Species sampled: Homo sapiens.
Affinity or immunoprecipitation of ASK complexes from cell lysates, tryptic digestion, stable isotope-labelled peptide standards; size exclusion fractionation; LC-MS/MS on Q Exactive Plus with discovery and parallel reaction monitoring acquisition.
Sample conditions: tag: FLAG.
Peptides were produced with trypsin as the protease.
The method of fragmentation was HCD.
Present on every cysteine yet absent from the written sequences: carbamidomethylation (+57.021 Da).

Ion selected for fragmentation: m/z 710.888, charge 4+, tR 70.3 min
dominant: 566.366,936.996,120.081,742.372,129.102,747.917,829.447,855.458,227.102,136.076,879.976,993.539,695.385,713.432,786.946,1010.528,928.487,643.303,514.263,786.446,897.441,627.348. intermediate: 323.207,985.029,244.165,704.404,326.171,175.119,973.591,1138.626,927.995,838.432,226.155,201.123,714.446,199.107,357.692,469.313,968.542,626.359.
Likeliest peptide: DIKGDNVLINTYSGVLKISDFGTSKR
Confidence in the match: near certain, 99%
Runners-up: -
Explained intensity: 62% | Backbone bonds with an ion: 14 of 25 | Source protein: Mitogen-activated protein kinase kinase kinase 5 (MAP3K5, Q99683) | Protein positions: 803-828 | Species: Homo sapiens | Measured neutral mass: 2839.523 Da
Fragment matches: y1 175.12; y6 695.39; y8 897.44; y9 1010.53; y10 1138.63; y11²⁺ 626.36; y13²⁺ 704.40; y14²⁺ 747.92; y15²⁺ 829.45; y16²⁺ 879.98; y17²⁺ 937.00; y18²⁺ 993.54; b6 643.30; b7 742.37; b8 855.46; b9 968.54; y17-H2O²⁺ 928.00; y17-NH3²⁺ 928.49; y18-NH3²⁺ 985.03; b4-NH3²⁺ 199.11; b8-NH3 838.43; a2 201.12; immonium F 120.08; immonium Y 136.08